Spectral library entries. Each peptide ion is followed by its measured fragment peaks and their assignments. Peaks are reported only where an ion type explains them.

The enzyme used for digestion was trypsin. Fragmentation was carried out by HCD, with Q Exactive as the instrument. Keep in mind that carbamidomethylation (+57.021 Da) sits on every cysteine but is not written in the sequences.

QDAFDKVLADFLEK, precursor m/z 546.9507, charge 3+
[120.08,100](imm(F)) [129.10,77](y1-H2O) [130.09,19](y1-NH3) [147.11,30](y1) [157.13,4](int(LA-CO)) [185.13,8](int(LA))
[187.07,4](int(DA)) [191.12,9](int(AF-CO)) [219.11,4](int(AF)) [226.08,18](b2-H2O) [227.07,13](b2-NH3) [233.16,8](int(FL-CO))
[235.11,15](int(FD-CO)) [243.13,5](int(LE)) [244.09,8](b2) [244.13,25](int(DK)) [258.14,29](y2-H2O) [261.16,8](int(FL))
[263.10,22](int(FD)) [276.15,27](y2) [297.12,10](b3-H2O) [298.10,9](b3-NH3) [300.16,14](int(LAD)) [315.13,4](b3)
[334.14,23](int(DAF)) [376.19,10](int(DFL)) [389.24,15](y3) [393.69,20](b7-H2O^2+) [444.19,12](b4-H2O) [445.17,4](b4-NH3)
[447.22,10](int(LADF)) [536.31,28](y4) [559.21,23](b5-H2O) [651.33,18](y5) [722.37,50](y6) [787.36,22](b7-NH3)
[835.45,45](y7) [934.52,11](y8) [935.53,13](y8 13C)
Confidence: almost certain, 99%

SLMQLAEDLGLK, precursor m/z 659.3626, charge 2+
[101.07,24](imm(Q)) [102.06,22](imm(E)) [104.05,73](imm(M)) [129.10,49](y1-H2O) [130.09,19](y1-NH3) [147.11,28](y1)
[173.13,100](a2) [183.11,11](b2-H2O) [201.12,61](b2) [260.20,10](y2) [286.14,7](int(DLG)) [317.22,13](y3)
[332.16,7](b3) [430.30,24](y4) [545.33,10](y5) [674.37,9](y6) [745.41,33](y7) [858.49,26](y8)
[969.53,12](y9-NH3) [986.55,10](y9) [1117.59,11](y10)
Confidence: highly likely, 90%

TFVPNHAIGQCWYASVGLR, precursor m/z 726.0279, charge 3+
[158.09,6](y1-NH3) [159.09,43](imm(W)) [169.13,5](int(VP-CO)) [171.11,7](int(IG)) [175.12,24](y1) [186.09,7](int(GQ))
[197.13,10](int(VP)) [209.10,7](int(HA)) [212.10,6](int(PN)) [221.13,100](a2) [226.12,8](int(SVG-H2O)) [235.11,5](int(YA))
[242.15,6](int(AIG)) [244.13,6](int(SVG)) [249.12,67](b2) [299.17,5](int(IGQ)) [345.22,8](y3) [348.19,5](b3)
[349.16,9](int(PNH)) [420.20,13](int(PNHA)) [444.29,6](y4) [531.32,16](y5) [533.28,9](b10^2+) [602.36,36](y6)
[765.42,29](y7) [951.50,10](y8) [1111.53,5](y9) [1296.62,10](y11) [1409.69,6](y12) [1480.74,5](y13)
Confidence: highly likely, 90%

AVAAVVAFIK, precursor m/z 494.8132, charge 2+
[72.08,59](imm(V)) [84.08,8](imm(K-NH3)) [86.10,31](imm(L/I)) [115.09,6](int(AA-CO)) [120.08,14](imm(F)) [129.10,9](y1-H2O)
[130.09,5](y1-NH3) [143.08,6](int(AA)) [143.12,100](a2) [147.11,13](y1) [171.11,52](b2) [171.15,2](int(VV-CO))
[191.12,1](int(AF-CO)) [199.14,3](int(VV)) [219.11,3](int(AF)) [242.15,23](b3) [260.20,6](y2) [270.18,6](int(AVV))
[285.19,2](a4) [313.19,9](b4) [318.18,5](int(VAF)) [341.22,7](int(VAAV)) [384.26,2](a5) [407.26,6](y3)
[412.25,6](b5) [417.25,2](int(VVAF)) [478.30,8](y4) [577.37,7](y5) [676.44,5](y6) [747.47,4](y7)
[818.51,8](y8)
Confidence: almost certain, 99%